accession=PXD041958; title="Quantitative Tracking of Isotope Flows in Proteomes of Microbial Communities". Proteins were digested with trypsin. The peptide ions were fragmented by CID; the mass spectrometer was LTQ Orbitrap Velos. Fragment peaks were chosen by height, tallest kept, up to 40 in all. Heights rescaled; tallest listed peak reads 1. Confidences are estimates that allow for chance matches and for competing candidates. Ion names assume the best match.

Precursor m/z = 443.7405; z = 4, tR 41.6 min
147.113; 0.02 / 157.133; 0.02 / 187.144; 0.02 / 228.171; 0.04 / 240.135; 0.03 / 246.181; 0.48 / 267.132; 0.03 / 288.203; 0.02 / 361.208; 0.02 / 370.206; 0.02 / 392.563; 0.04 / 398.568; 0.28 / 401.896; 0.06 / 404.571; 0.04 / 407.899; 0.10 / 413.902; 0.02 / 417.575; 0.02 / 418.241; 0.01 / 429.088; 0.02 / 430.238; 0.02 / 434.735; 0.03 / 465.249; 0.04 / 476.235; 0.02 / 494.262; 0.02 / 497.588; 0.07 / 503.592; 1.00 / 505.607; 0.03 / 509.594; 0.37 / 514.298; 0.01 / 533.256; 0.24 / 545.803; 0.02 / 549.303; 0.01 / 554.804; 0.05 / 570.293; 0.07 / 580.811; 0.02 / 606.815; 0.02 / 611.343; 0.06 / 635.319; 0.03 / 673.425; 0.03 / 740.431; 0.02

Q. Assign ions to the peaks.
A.
y1 +K: 147.113
y2 +V: 246.181
y3 +D: 361.208
y4 +D: 476.235
y5 +G: 533.256
y5^2: 267.132
y11^2: 580.811
y12^3 +K: 430.238
y14^3 +PQ(deam): 505.607
b11^3: 413.902
b14^3 +GDD: 509.594
y2-H2O: 228.171
b2-H2O: 240.135
b10-H2O^2: 554.804
b11-H2O^2: 611.343

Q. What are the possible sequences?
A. EKPQ(deam)KGKIESIGDDVK
Probability correct: 0.85
Next best: other (prob. 0.15)

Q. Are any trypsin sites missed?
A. Cleavage was missed after K5 and K7, for a total of 2.

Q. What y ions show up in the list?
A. y1, y2, y3, y4, y5, y11, y12 and y14.

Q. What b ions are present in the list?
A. b11 and b14.

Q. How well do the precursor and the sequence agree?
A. theoretical_mz=443.7414; error=-1.9 ppm.